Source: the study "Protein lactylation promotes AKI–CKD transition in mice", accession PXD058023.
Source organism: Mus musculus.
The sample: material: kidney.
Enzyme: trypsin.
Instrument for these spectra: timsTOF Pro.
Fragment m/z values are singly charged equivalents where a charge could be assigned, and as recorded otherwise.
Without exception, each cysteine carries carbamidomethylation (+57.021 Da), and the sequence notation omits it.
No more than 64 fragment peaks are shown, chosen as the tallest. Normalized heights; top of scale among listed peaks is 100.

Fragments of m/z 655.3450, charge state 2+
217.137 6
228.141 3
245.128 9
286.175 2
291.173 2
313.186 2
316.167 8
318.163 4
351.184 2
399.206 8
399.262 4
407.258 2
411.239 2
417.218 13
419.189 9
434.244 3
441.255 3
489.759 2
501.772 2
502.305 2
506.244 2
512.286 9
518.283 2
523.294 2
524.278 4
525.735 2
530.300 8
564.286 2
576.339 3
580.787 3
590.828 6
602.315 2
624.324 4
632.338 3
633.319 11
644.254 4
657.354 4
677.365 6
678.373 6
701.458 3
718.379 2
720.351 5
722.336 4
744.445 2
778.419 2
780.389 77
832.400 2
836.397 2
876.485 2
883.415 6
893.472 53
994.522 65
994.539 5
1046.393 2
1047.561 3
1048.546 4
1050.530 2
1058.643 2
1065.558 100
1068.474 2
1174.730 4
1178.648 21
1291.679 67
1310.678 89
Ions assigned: 419.189 [y3] | 633.319 [y4] | 780.389 [y5] | 893.472 [y6] | 994.522 [y7] | 1065.558 [y8] | 1178.648 [y9] | 245.128 [b2] | 316.167 [b3] | 417.218 [b4] | 530.300 [b5] | 677.365 [b6] | 1047.561 [y8-H2O] | 1048.546 [y8-NH3] | 524.278 [y8-H2O²⁺] | 399.206 [b4-H2O] | 512.286 [b5-H2O] | 217.137 [a2] | 502.305 [a5] | 286.175 [int(LAT)] | 399.262 [int(LATL)] | 576.339 [int(TLFK(hib))]
Top hit: MLATLFK(hib)DER - strong
Modifications: hydroxyisobutyrylation on K7
Calculated monoisotopic mass: 1308.6748 Da
Mass error: +0.5 ppm
Bond coverage: 7 of 9
Protein's organism: Mus musculus
Precursor neutral mass: 1308.675 Da